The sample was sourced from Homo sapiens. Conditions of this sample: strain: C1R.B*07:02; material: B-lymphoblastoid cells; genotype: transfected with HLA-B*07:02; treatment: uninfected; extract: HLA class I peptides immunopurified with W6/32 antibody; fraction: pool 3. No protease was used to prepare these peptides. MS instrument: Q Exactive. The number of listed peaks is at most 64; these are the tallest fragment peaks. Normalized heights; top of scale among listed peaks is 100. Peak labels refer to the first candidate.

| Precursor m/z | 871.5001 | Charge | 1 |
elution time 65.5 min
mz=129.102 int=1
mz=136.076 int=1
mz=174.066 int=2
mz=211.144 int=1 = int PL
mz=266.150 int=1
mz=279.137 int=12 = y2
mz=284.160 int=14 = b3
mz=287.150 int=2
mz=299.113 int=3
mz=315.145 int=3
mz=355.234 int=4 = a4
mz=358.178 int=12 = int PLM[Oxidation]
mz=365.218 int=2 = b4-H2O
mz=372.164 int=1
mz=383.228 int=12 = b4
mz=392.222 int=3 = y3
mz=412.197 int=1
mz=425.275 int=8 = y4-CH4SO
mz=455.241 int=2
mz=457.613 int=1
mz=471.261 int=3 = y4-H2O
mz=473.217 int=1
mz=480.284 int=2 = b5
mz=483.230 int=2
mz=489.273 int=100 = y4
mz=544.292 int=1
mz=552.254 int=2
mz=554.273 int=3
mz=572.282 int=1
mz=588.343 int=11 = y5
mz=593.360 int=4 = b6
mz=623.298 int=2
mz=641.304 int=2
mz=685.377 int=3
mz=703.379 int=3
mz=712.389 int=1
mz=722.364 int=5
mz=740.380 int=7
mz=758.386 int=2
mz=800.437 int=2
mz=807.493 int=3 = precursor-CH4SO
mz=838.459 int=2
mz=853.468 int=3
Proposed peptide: SPVVPLM[Oxidation]L (98%)
Chemical formula: C40H70N8O11S
Bonds covered: 4 of 7
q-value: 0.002
Neutral mass: 870.493 Da
Residues the ladder does not order: S1-V3, M7-L8